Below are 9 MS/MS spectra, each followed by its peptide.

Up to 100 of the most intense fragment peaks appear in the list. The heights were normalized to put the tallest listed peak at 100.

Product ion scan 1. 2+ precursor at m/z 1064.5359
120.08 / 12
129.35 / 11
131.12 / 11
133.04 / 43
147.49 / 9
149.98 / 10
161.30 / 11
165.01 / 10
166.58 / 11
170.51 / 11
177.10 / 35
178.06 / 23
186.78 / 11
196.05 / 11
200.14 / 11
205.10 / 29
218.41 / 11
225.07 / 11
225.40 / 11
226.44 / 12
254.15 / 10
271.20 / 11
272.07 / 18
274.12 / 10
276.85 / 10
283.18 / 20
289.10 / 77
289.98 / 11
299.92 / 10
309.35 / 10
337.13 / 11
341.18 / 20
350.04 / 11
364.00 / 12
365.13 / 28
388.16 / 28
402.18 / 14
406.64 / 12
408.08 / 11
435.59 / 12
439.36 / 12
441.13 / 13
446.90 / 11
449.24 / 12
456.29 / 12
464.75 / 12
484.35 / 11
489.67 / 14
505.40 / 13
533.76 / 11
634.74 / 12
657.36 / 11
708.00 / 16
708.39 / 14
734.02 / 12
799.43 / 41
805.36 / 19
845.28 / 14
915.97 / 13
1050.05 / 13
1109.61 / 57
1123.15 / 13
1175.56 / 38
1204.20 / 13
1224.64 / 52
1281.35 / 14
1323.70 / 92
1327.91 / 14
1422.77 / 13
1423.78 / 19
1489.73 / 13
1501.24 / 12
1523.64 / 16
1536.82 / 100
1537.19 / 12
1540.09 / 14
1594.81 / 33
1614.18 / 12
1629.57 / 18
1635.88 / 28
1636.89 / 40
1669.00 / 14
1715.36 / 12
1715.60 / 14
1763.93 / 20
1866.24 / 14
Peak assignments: {"y4": 449.24, "y8": 799.43, "y11": 1109.61, "y12": 1224.64, "y13": 1323.70, "y14": 1422.77, "y15": 1536.82, "y16": 1635.88, "y17": 1763.93, "b2": 205.10, "b3": 365.13, "b7": 805.36, "b10": 1175.56, "a2": 177.10, "a3": 337.13, "int(PVG)": 254.15, "int(GPVS)": 341.18, "int(C[Carbamidomethyl]QV)": 388.16, "imm(F)": 120.08, "imm(C(cam))": 133.04, "y14 iso1": 1423.78, "y16 iso1": 1636.89}
Assignment: GFC[Carbamidomethyl]QVNVVDRPGPPVGPVSF (firm, 99%)
Neutral mass: 2127.057 Da | Order not fixed by the main ion series: G1-F2, P11-G12, P13-G16, P17-F20

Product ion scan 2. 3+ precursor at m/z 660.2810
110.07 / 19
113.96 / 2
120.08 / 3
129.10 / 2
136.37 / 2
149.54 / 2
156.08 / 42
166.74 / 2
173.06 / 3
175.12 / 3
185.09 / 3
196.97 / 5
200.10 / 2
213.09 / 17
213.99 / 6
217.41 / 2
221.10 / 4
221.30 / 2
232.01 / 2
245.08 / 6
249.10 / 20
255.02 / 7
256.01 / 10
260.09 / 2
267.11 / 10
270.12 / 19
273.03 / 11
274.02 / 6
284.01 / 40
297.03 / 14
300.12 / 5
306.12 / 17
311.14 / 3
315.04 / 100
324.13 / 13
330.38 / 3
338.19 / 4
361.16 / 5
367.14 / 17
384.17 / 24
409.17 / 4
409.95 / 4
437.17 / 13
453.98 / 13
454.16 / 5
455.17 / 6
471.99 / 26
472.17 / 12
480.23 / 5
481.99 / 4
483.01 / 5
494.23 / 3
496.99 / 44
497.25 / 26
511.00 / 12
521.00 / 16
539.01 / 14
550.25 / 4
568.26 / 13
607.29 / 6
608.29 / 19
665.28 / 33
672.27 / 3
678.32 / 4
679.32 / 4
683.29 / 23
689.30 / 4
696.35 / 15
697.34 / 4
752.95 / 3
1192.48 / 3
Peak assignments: {"y1": 156.08, "y3": 270.12, "y4": 384.17, "y5": 497.25, "y7": 696.35, "b2": 267.11, "b3": 324.13, "b4": 455.17, "b5": 568.26, "b6": 683.29, "y4-NH3": 367.14, "y5-NH3": 480.23, "y6-NH3": 608.29, "y7-NH3": 679.32, "b2-H2O": 249.10, "b3-H2O": 306.12, "b4-H2O": 437.17, "b5-H2O": 550.25, "b6-H2O": 665.28, "int(GD)": 173.06, "int(DP-CO)": 185.09, "int(AQ)": 200.10, "int(DP)": 213.09, "int(DE)": 245.08, "int(DSG)": 260.09, "int(PDS)": 300.12, "int(PDSGD)": 472.17, "imm(H)": 110.07}
Assignment: EHGMIDPDSGDEAQLNGGH (firm, 99%)
Neutral mass: 1977.821 Da | Order not fixed by the main ion series: E1-H2, P7-E12, A13-Q14

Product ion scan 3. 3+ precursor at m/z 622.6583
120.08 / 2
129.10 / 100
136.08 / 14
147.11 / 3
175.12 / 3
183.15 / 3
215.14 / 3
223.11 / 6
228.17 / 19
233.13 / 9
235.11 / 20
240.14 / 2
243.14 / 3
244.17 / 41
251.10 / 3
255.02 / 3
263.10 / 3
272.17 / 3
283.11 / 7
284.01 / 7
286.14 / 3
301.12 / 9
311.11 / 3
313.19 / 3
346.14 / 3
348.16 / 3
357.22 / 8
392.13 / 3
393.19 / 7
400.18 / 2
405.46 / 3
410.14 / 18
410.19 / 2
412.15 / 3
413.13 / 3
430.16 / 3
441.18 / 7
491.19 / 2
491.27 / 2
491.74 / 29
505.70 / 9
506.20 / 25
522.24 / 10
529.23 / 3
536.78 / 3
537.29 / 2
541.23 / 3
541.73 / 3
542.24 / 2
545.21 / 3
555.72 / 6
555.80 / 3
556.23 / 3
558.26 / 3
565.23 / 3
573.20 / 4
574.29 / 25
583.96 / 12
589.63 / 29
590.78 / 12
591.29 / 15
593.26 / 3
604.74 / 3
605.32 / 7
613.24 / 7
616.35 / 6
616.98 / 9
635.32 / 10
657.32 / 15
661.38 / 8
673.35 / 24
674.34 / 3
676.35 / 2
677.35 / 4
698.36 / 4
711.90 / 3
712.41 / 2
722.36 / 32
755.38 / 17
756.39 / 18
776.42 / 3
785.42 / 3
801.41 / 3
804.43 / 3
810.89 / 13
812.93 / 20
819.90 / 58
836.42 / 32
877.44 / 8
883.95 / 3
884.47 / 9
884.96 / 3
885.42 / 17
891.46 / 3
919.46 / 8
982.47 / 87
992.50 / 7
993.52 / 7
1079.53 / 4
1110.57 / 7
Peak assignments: {"y1": 175.12, "y3": 393.19, "y4": 522.24, "y5": 635.32, "y6": 722.36, "y7": 885.42, "y8": 982.47, "y8(2+)": 491.74, "y9": 1110.57, "y10(2+)": 605.32, "y12(2+)": 698.36, "y13(2+)": 755.38, "y14(2+)": 819.90, "y15(2+)": 883.95, "y15(3+)": 589.63, "b2": 228.17, "b3": 357.22, "b6": 657.32, "b7": 756.39, "b9(2+)": 491.27, "y14-H2O(2+)": 810.89, "precursor-NH3(3+)": 616.98, "int(GEV)": 286.14, "int(ENG)": 301.12, "int(PYS)": 348.16, "int(NGEV)": 400.18, "int(ENGE)": 430.16, "imm(Y)": 136.08}
Assignment: VKENGEVKPYSIEMSR (firm, 99%)
Neutral mass: 1864.953 Da | Order not fixed by the main ion series: G5-E6, M14-S15

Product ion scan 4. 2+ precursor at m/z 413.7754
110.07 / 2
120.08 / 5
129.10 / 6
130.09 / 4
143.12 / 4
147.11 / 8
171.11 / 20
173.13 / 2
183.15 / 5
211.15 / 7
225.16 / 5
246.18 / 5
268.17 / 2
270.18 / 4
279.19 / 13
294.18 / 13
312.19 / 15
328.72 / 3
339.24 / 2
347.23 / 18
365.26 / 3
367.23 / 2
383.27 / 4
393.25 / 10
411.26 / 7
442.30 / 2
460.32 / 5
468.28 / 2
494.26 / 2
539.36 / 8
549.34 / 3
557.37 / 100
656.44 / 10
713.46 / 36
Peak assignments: {"y1": 147.11, "y2": 246.18, "y3": 347.23, "y4": 460.32, "y5": 557.37, "y5(2+)": 279.19, "y6": 656.44, "y6(2+)": 328.72, "y7": 713.46, "b2": 171.11, "b3": 270.18, "b4": 367.23, "y1-H2O": 129.10, "y1-NH3": 130.09, "y4-H2O": 442.30, "y5-H2O": 539.36, "a2": 143.12, "a4": 339.24, "int(PL-CO)": 183.15, "int(PL)": 211.15, "int(PLT-H2O)": 294.18, "int(PLT)": 312.19, "int(VPLT)": 411.26}
Assignment: LGVPLTVK (firm, 99%)
Neutral mass: 825.536 Da | Order not fixed by the main ion series: none

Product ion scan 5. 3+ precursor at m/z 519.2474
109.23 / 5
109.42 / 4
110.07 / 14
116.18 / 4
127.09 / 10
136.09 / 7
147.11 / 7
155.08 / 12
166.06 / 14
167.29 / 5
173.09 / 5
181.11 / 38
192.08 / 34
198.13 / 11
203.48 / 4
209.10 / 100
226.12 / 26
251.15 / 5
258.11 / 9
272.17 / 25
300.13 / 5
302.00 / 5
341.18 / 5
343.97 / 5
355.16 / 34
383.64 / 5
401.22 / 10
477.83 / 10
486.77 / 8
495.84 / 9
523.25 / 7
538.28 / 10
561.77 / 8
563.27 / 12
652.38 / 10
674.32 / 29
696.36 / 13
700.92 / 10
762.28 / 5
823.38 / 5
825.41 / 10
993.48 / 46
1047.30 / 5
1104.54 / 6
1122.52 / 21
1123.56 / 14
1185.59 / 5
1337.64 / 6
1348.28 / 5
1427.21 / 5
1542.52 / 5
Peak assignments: {"y2": 272.17, "y3": 401.22, "y4": 538.28, "y9": 993.48, "y10": 1122.52, "y10(2+)": 561.77, "y12(2+)": 674.32, "b2": 209.10, "b5": 563.27, "a2": 181.11, "int(PQ-CO)": 198.13, "int(PQ)": 226.12, "int(QE)": 258.11, "int(PQE)": 355.16, "int(PQEPA)": 523.25, "imm(H)": 110.07}
Assignment: AHPQEPAESAHEPR (good, 90%)
Neutral mass: 1554.720 Da | Order not fixed by the main ion series: A1-H2, P3-Q4, P6-A10, P13-R14

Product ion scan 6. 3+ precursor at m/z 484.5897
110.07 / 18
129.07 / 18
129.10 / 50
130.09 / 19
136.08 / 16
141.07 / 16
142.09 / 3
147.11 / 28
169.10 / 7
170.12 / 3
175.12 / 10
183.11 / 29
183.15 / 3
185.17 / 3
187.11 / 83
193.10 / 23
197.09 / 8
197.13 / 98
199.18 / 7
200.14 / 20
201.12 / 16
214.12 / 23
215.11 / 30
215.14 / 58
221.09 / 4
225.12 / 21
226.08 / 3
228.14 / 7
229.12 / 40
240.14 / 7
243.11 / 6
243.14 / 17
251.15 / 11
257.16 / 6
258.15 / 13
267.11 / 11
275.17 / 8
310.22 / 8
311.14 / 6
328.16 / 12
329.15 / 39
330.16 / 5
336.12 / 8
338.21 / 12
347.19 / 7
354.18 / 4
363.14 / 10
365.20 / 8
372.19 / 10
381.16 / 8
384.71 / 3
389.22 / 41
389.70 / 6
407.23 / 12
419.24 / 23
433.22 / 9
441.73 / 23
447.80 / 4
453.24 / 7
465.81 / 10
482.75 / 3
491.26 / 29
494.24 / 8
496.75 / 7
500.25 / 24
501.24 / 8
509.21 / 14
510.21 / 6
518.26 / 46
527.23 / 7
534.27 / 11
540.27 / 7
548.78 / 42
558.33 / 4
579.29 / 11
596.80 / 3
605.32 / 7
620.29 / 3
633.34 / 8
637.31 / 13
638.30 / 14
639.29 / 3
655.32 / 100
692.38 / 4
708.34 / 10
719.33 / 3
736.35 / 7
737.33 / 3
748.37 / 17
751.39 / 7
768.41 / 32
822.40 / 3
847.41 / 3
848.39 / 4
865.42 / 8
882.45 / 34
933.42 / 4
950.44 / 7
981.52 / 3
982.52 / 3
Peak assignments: {"y1": 147.11, "y2": 275.17, "y3": 389.22, "y4": 518.26, "y5": 655.32, "y5(2+)": 328.16, "y6": 768.41, "y6(2+)": 384.71, "y7": 882.45, "y7(2+)": 441.73, "y8": 981.52, "y8(2+)": 491.26, "y9(2+)": 548.78, "y10(2+)": 605.32, "b2": 243.14, "y1-H2O": 129.10, "y1-NH3": 130.09, "y2-H2O": 257.16, "y2-NH3": 258.15, "y3-NH3": 372.19, "y4-H2O": 500.25, "y5-H2O": 637.31, "y6-NH3": 751.39, "y7-NH3": 865.42, "y7-NH3(2+)": 433.22, "y8-NH3(2+)": 482.75, "y9-NH3(2+)": 540.27, "y10-NH3(2+)": 596.80, "b2-H2O": 225.12, "b3-H2O": 338.21, "b4-H2O": 453.24, "a2": 215.14, "int(DV-CO)": 187.11, "int(NL-CO)": 200.14, "int(LD-CO)": 201.12, "int(VN)": 214.12, "int(DV)": 215.11, "int(NL)": 228.14, "int(LD)": 229.12, "int(NQ)": 243.11, "int(LH)": 251.15, "int(HE)": 267.11, "int(DVN)": 329.15, "int(HEN-H2O)": 363.14, "int(NLH)": 365.20, "int(HEN)": 381.16, "int(NLHE)": 494.24, "int(HENQ)": 509.21, "imm(H)": 110.07, "y8 iso1": 982.52}
Assignment: Q[Deamidated]LLDVNLHENQK (firm, 99%)
Neutral mass: 1450.747 Da | Order not fixed by the main ion series: Q1-L2

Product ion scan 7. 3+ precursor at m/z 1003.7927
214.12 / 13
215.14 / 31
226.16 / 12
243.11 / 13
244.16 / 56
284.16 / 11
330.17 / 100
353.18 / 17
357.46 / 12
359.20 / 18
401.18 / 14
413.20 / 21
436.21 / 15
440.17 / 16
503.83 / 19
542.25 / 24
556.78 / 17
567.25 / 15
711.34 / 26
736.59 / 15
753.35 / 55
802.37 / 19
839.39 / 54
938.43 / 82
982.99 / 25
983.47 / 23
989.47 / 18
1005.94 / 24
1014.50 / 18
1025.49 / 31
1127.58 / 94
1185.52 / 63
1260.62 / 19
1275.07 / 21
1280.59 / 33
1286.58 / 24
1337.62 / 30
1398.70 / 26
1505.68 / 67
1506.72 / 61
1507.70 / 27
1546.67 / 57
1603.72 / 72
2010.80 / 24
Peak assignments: {"y2": 244.16, "y6": 711.34, "y7": 839.39, "y9": 1025.49, "y10": 1185.52, "y11": 1286.58, "y13": 1546.67, "y14": 1603.72, "y14(2+)": 802.37, "y17(2+)": 1005.94, "b3": 330.17, "y2-H2O": 226.16, "y22-NH3(2+)": 1275.07}
Assignment: SIEIQNVDVYDEGPYTC[Carbamidomethyl]SVQTDNHPK at M+1 (good, 90%)
Neutral mass: 3008.356 Da (M+1 peak) | Order not fixed by the main ion series: S1-E3, I4-V9, Y10-E12, P14-Y15, S18-V19, T21-H24, P25-K26

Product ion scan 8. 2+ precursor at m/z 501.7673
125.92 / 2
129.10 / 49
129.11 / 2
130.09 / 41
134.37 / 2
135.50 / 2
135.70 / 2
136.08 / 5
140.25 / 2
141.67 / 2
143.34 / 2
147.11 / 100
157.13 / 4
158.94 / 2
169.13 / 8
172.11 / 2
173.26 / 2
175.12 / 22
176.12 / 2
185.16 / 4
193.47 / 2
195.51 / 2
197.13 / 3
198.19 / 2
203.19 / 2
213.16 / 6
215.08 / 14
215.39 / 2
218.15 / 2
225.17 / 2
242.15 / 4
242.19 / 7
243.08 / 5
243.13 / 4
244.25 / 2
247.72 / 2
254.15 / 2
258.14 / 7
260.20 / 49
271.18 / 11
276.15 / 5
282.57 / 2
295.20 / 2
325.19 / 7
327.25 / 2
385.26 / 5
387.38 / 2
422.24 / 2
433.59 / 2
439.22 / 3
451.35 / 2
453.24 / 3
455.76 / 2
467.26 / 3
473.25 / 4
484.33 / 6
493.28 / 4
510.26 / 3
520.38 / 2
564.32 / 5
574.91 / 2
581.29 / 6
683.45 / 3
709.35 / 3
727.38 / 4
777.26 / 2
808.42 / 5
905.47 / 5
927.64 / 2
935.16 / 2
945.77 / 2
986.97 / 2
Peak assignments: {"y1": 147.11, "y2": 276.15, "y3": 439.22, "y4": 510.26, "y5": 581.29, "y6": 709.35, "y7": 808.42, "y8": 905.47, "y8(2+)": 453.24, "b4": 422.24, "b5": 493.28, "b6": 564.32, "b7": 727.38, "y1-H2O": 129.10, "y1-NH3": 130.09, "y2-H2O": 258.14, "int(PVQ)": 325.19, "int(PVQAA)": 467.26, "imm(Y)": 136.08}
Assignment: PPVQAAYQ[Deamidated]K (firm, 99%)
Neutral mass: 1001.520 Da | Order not fixed by the main ion series: none

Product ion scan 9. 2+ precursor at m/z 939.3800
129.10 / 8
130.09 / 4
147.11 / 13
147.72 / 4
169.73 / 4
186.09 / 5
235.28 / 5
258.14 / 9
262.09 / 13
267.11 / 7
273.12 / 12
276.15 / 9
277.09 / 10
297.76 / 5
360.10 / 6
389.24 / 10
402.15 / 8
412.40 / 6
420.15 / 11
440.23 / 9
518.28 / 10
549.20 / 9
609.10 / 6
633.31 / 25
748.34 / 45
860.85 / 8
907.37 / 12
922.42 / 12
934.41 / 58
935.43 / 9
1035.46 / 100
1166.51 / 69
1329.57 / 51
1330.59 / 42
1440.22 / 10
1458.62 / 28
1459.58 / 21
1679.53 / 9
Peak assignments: {"y1": 147.11, "y2": 276.15, "y3": 389.24, "y4": 518.28, "y5": 633.31, "y6": 748.34, "y7": 934.41, "y8": 1035.46, "y9": 1166.51, "y10": 1329.57, "y11": 1458.62, "b3": 273.12, "b4": 420.15, "b5": 549.20, "y1-H2O": 129.10, "y1-NH3": 130.09, "y2-H2O": 258.14, "b4-H2O": 402.15, "int(NM[Oxidation])": 262.09, "int(M[Oxidation]E)": 277.09}
Assignment: ASNM[Oxidation]EYMTWDDELEK (firm, 99%)
Neutral mass: 1876.745 Da | Order not fixed by the main ion series: A1-N3

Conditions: Sample: Homo sapiens. Fragmentation method: HCD.